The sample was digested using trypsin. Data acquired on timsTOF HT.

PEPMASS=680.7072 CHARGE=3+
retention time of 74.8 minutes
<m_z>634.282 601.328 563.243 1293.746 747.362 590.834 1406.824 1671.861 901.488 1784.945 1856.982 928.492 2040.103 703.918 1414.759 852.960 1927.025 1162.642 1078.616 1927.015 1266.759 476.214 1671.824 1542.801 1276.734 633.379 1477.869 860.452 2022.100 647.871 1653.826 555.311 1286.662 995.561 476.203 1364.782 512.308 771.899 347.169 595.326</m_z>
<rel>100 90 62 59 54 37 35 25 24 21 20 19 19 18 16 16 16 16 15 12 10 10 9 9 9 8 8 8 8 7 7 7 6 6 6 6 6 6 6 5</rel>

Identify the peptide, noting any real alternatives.
LAALEQKPLSELLASEDGR
Confidence: almost certain
Competing matches: nothing close

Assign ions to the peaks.
347.17 -> y3, 476.21 -> y4, 563.24 -> y5, 634.28 -> y6, 747.36 -> y7, 860.45 -> y8, 1286.66 -> y12, 1414.76 -> y13, 1671.86 -> y15, 1784.95 -> y16, 928.49 -> y17++, 1927.02 -> y18, 590.83 -> b11++, 1293.75 -> b12, 1406.82 -> b13, 703.92 -> b13++, 1477.87 -> b14, 1162.64 -> b11-H2O, 2040.10 -> precursor

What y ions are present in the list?
y3, y4, y5, y6, y7, y8, y12, y13, y15, y16, y17 and y18.

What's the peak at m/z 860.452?
The peak at m/z 860.452 is y8: the last 8 residues (LLASEDGR), charge 1+.

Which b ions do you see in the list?
b11, b12, b13 and b14.